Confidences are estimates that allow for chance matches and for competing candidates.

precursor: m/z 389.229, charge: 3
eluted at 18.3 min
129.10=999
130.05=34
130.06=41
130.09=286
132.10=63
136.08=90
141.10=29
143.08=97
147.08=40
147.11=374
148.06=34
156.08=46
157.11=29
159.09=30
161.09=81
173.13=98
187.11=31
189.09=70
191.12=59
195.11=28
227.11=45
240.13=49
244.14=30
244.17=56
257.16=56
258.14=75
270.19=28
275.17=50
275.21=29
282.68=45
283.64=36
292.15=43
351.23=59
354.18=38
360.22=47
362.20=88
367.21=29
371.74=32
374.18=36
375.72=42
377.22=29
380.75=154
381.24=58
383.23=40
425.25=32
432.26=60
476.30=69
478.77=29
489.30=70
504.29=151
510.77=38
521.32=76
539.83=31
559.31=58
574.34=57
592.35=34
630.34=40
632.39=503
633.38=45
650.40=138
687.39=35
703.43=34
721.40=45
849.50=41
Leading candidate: STKKFWIQK
Match confidence: firm, 99%
Competing matches: nothing close
Molecular formula: C56H88N14O13
Share of listed intensity explained: 45%
Cleavages seen: 7 of 8
Measured neutral mass: 1164.665 Da
Order not fixed by the main ion series: W6-I7
Assignments:
129.10=999 y1-H2O
130.05=34 unassigned
130.06=41 unassigned
130.09=286 y1-NH3
132.10=63 unassigned
136.08=90 unassigned
141.10=29 unassigned
143.08=97 unassigned
147.08=40 unassigned
147.11=374 y1
148.06=34 unassigned
156.08=46 unassigned
157.11=29 unassigned
159.09=30 unassigned
161.09=81 a2
173.13=98 unassigned
187.11=31 unassigned
189.09=70 b2
191.12=59 unassigned
195.11=28 unassigned
227.11=45 unassigned
240.13=49 unassigned
244.14=30 unassigned
244.17=56 unassigned
257.16=56 y2-H2O
258.14=75 y2-NH3
270.19=28 unassigned
275.17=50 y2
275.21=29 unassigned
282.68=45 unassigned
283.64=36 unassigned
292.15=43 unassigned
351.23=59 unassigned
354.18=38 unassigned
360.22=47 y8^3
362.20=88 unassigned
367.21=29 unassigned
371.74=32 unassigned
374.18=36 unassigned
375.72=42 unassigned
377.22=29 unassigned
380.75=154 unassigned
381.24=58 unassigned
383.23=40 parent-H2O^3
425.25=32 y6^2
432.26=60 unassigned
476.30=69 unassigned
478.77=29 unassigned
489.30=70 y7^2
504.29=151 unassigned
510.77=38 unassigned
521.32=76 unassigned
539.83=31 y8^2
559.31=58 unassigned
574.34=57 y4
592.35=34 b5
630.34=40 unassigned
632.39=503 unassigned
633.38=45 unassigned
650.40=138 unassigned
687.39=35 unassigned
703.43=34 unassigned
721.40=45 y5
849.50=41 y6

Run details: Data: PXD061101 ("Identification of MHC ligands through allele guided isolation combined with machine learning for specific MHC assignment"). The origin of the sample is Homo sapiens. Recorded for this sample: strain: LP-1; material: cell line MHC class I immunopeptides; extract: 35% acetonitrile C18 elution. The workflow contained no protease digestion step. Instrument used: Q Exactive. Fragmentation used: HCD.